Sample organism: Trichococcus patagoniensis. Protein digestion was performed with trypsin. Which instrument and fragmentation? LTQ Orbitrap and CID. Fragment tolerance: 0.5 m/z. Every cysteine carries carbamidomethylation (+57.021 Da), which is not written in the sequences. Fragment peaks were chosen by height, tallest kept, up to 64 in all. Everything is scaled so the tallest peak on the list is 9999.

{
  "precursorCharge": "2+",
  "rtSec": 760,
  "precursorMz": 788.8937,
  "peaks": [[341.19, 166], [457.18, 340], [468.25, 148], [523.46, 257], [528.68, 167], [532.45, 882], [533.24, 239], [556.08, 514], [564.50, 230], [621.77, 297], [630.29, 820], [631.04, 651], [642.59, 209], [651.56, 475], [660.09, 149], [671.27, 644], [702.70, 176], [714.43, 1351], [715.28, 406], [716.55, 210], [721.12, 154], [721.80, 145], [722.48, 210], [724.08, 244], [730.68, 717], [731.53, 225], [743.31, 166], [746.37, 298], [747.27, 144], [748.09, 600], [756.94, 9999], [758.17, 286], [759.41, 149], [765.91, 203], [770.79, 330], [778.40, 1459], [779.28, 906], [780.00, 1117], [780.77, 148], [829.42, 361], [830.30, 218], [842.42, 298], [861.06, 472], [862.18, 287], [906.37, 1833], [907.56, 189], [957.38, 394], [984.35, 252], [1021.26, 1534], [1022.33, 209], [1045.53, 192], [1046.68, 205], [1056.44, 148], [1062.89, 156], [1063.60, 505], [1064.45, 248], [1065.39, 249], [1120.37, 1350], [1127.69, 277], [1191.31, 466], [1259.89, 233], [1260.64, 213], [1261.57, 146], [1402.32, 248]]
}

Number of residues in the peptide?
It has 15 residues.

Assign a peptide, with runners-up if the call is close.
SGIQAVDKGQM[+15.9949]EAAR
Probability: 0.99
Also possible: none in contention

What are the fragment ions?
457.18 (b5+); 556.08 (b6+); 671.27 (b7+); 778.40 (y7+); 779.28 (y7+ iso1); 780.00 (prec-H2O++); 906.37 (y8+); 907.56 (y8+ iso1); 984.35 (b10+); 1021.26 (y9+); 1022.33 (y9+ iso1); 1120.37 (y10+)